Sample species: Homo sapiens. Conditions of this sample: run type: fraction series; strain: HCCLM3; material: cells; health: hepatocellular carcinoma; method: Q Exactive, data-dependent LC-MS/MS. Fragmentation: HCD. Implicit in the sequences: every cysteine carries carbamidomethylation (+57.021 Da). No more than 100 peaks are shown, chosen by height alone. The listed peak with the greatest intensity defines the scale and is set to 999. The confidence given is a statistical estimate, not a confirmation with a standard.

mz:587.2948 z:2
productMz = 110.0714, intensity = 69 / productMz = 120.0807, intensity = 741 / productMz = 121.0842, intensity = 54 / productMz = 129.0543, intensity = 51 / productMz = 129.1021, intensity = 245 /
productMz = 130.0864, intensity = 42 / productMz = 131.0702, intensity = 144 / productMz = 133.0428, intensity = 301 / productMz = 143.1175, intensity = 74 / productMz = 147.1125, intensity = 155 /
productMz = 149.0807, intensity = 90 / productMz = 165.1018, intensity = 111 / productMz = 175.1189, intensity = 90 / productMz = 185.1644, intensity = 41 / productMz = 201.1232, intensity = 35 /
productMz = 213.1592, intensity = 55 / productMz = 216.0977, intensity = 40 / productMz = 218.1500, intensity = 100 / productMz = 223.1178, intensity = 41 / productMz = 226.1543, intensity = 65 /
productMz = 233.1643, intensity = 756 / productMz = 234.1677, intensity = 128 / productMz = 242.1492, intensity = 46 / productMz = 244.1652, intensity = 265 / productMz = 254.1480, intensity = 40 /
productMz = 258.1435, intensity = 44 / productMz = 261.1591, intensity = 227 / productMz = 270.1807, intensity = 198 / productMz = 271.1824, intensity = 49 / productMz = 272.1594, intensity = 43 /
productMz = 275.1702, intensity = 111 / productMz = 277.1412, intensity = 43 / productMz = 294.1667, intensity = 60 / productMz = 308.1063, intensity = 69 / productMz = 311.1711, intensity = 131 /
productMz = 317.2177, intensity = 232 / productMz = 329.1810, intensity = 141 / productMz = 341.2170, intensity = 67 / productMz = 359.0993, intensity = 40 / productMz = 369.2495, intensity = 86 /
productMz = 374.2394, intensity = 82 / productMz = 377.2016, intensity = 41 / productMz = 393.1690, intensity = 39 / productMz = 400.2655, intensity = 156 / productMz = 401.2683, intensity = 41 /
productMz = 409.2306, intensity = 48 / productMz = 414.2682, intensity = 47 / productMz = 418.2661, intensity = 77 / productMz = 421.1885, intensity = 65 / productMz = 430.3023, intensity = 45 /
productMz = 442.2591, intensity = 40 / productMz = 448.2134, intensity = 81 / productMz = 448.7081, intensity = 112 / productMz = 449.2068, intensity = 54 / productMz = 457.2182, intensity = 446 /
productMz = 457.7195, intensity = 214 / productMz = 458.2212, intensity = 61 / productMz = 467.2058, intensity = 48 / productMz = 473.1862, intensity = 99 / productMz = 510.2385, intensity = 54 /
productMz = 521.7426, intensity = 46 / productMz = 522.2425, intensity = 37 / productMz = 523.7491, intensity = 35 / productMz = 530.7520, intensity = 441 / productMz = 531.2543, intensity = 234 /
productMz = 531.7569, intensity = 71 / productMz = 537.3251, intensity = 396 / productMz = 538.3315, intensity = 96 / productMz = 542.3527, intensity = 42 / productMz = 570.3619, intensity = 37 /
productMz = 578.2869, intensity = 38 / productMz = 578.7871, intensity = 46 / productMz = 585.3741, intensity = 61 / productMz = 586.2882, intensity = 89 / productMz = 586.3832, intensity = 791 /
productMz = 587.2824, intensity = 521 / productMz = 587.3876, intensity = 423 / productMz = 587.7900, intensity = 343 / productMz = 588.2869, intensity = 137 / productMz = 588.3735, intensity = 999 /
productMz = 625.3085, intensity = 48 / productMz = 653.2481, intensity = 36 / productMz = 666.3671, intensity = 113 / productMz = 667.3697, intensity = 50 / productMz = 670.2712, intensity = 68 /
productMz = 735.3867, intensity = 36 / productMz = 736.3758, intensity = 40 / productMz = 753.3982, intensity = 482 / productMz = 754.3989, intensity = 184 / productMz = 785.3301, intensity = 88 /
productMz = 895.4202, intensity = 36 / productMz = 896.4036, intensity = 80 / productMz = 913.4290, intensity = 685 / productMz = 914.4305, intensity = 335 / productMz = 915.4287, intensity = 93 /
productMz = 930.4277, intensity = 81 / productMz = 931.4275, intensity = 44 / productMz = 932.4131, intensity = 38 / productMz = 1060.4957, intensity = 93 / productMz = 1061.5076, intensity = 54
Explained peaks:
ion	m/z
immonium H	110.0714
immonium F	120.0807
immonium F M+1	121.0842
y1-H2O+	129.1021
y1-NH3+	130.0864
immonium C(cam)	133.0428
y1+	147.1125
y2-H2O+	226.1543
a2+	233.1643
a2+ M+1	234.1677
y2+	244.1652
b2+	261.1591
int HR	294.1667
int FC	308.1063
y6++	377.2016
y3+	400.2655
y3+ M+1	401.2683
b3+	421.1885
y7-H2O++	448.2134
y7-NH3++	448.7081
y7-NH3++ M+1	449.2068
y7++	457.2182
y7++ M+1	457.7195
y7++ M+2	458.2212
int SEHR	510.2385
y8-H2O++	521.7426
y8-H2O++ M+1	522.2425
y8++	530.7520
y8++ M+1	531.2543
y8++ M+2	531.7569
y4+	537.3251
y4+ M+1	538.3315
precursor-H2O++	578.2869
precursor-H2O++ M+1	578.7871
y5+	666.3671
y5+ M+1	667.3697
y6-H2O+	735.3867
y6-NH3+	736.3758
y6+	753.3982
y6+ M+1	754.3989
y7-H2O+	895.4202
y7-NH3+	896.4036
y7+	913.4290
y7+ M+1	914.4305
y7+ M+2	915.4287
b7+	930.4277
b7+ M+1	931.4275
y8+	1060.4957
y8+ M+1	1061.5076
Sequence: LFCSEHRPK 99%
Cleavages seen: 8 of 8; Source protein: High mobility group protein B2 (HMGB2, P26583); Species: Homo sapiens; Observed mass: 1172.575 Da; Order taken from the database: none